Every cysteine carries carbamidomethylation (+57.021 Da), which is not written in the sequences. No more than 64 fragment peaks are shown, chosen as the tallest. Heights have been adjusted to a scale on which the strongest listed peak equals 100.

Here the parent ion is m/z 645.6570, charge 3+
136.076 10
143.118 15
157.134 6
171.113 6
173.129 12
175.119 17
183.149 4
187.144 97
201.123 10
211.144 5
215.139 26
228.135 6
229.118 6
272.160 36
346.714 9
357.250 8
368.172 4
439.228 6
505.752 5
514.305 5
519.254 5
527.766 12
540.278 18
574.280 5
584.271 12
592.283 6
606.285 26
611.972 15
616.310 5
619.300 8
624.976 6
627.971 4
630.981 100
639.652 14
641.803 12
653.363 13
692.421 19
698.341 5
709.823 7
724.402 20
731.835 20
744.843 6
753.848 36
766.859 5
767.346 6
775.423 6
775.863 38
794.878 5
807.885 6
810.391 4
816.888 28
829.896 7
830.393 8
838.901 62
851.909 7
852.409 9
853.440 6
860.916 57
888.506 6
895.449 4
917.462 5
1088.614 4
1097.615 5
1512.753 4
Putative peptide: TLGLPTNAYIEALTYTR, carrying a calcium ion in place of two protons (+37.947 Da) at an undetermined site
Confidence in the match: highly likely, 90%
Also possible: none
Marked peaks: a2+ (187.144), y15++ (860.916), y13++ (775.863), b3+ (272.160), b2+ (215.139), y6+ (724.402), y4+ (540.278), y1+ (175.119), internal LG-CO (143.118), y16+++ (611.972), prec-H2O+++ (639.652), y5+ (653.363), y9++ (584.271), immonium Y (136.076), y15-NH3++ (852.409), y15-H2O++ (851.909), y13-NH3++ (767.346), internal LG (171.113), y3+ (439.228), y13-H2O++ (766.859), internal LP (211.144), y15+++ (574.280), y16++ (917.462), internal LP-CO (183.149)

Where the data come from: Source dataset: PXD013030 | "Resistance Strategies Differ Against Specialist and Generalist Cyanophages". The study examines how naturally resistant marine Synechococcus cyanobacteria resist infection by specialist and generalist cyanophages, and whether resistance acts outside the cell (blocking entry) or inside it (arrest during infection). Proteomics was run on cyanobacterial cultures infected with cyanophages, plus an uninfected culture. Experimental condition: organism: Synechococcus; treatment: cyanophage infection. The peptides come from proteins digested with trypsin. Instrument: Q Exactive; fragmentation: HCD.